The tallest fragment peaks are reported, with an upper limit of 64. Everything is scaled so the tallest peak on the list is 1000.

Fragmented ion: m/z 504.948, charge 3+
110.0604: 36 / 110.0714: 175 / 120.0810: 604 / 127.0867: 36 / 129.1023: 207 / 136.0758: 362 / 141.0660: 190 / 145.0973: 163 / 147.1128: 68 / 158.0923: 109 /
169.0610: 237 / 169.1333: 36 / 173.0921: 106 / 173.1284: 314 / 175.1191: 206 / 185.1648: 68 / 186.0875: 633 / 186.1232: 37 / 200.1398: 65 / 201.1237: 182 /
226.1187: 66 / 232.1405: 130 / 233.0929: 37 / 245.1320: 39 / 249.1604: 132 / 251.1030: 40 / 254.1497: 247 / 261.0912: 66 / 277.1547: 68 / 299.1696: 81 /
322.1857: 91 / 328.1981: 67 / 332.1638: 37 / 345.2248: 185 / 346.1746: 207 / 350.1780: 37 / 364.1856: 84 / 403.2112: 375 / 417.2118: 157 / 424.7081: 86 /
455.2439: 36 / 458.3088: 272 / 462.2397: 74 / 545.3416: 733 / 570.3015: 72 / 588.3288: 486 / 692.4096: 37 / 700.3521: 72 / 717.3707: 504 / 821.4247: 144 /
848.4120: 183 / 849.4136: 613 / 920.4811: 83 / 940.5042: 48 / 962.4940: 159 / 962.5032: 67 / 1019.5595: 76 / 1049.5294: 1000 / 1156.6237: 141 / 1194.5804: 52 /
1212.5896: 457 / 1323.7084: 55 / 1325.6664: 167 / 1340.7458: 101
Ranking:
1. ATALHVNNFSLLGR: very high
PTMs: none; Molecular formula: C67H109N21O19; Calculated mass: 1511.8209 Da; Explained intensity: 30%; Backbone bonds with an ion: 9 of 13; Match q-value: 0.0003; Species: Nematostella vectensis; Measured neutral mass: 1511.822 Da; Residues whose order the peaks leave open: A1-T2, A3-L4, V6-N8
Marked peaks:
immonium H 110.07
immonium F 120.08
a2 145.10
y1-NH3 158.09
b2 173.09
y1 175.12
b3-H2O 226.12
y2 232.14
ALH internal 322.19
y3-NH3 328.20
y3 345.22
y4 458.31
y5 545.34
y10-NH3(2+) 570.30
y6 692.41
b8 821.42
y9 1019.56
y10 1156.62
y12-NH3 1323.71
y12 1340.75

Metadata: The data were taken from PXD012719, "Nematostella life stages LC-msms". The biological source of the sample is Nematostella vectensis. Digestion enzyme: trypsin. The instrument in this experiment was Q Exactive. These are deconvoluted peaks, so an ion of higher charge, the precursor included, can appear at its 1+ m/z.